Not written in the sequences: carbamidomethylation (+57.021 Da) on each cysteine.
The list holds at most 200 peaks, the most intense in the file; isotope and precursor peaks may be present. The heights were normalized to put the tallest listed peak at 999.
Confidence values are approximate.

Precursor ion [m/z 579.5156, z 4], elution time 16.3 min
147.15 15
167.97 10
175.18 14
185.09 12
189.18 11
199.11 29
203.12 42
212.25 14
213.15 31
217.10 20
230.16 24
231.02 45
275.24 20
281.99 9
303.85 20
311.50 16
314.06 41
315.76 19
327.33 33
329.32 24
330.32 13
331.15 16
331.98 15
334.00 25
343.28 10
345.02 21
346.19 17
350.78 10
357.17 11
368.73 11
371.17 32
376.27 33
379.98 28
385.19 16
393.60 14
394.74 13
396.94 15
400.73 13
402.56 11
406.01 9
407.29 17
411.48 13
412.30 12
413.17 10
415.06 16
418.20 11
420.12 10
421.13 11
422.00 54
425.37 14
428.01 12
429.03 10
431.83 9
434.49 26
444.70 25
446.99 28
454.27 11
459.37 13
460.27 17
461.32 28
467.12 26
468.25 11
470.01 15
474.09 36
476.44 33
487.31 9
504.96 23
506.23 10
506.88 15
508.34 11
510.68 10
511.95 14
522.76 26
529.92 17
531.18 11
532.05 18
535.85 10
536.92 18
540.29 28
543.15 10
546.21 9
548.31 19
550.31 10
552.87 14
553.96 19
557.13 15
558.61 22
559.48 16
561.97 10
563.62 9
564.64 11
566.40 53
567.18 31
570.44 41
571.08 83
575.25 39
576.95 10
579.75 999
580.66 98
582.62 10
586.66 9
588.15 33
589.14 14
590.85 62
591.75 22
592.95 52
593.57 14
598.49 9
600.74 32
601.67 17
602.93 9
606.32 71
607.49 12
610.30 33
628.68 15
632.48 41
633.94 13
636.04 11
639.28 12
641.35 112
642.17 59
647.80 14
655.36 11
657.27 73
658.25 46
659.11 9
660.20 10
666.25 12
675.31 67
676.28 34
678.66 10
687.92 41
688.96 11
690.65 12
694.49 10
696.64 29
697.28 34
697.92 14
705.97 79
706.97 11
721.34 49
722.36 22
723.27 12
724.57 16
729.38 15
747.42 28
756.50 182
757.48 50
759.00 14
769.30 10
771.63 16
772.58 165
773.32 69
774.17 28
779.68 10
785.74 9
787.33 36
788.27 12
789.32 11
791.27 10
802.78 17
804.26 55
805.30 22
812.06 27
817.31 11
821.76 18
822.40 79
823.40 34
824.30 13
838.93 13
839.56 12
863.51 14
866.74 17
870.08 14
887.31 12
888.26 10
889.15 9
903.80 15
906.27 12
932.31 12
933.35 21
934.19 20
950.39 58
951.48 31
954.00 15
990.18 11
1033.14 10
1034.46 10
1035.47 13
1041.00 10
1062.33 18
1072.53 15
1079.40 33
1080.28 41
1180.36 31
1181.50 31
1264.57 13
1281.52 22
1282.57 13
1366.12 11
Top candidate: KTDENSETETTEQTDTETKK (secure, 99%)
Modifications: none | Theoretical neutral mass: 2314.0296 Da | Matched intensity: 24% | Backbone bonds with an ion: 15 of 19 | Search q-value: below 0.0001 | Observed mass: 2314.033 Da | Residues whose order the peaks leave open: K1-T2, D3-N5, T16-E17
Peak identities:
- y1, 147.15
- b2-NH3, 213.15
- b2, 230.16
- y2, 275.24
- y5^2+, 303.85
- y3, 376.27
- y4-H2O, 487.31
- b5, 588.15
- b5 13C, 589.14
- y10^2+, 590.85
- y5, 606.32
- y5 13C, 607.49
- y11^2+, 641.35
- b6-H2O, 657.27
- b6, 675.31
- b6 13C, 676.28
- y12^2+, 705.97
- y6, 721.34
- y6 13C, 722.36
- y13^2+, 756.50
- b7-NH3, 787.33
- b7-NH3 13C, 788.27
- b7, 804.26
- b7 13C, 805.30
- y7, 822.40
- y7 13C, 823.40
- b8-H2O, 887.31
- y8, 950.39
- y8 13C, 951.48
- y9, 1079.40
- y11, 1281.52
- y11 13C, 1282.57

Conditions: Sample: Filifactor alocis. Recorded for this sample: material: cells; medium: fastidious anaerobe agar; time: 3 days; extract: tryptic digest (PreOmics iST). The proteins had been digested by trypsin. Fragmentation by HCD; spectra measured on Orbitrap Fusion. Fragments were measured at unit resolution, so match them within 0.5 m/z.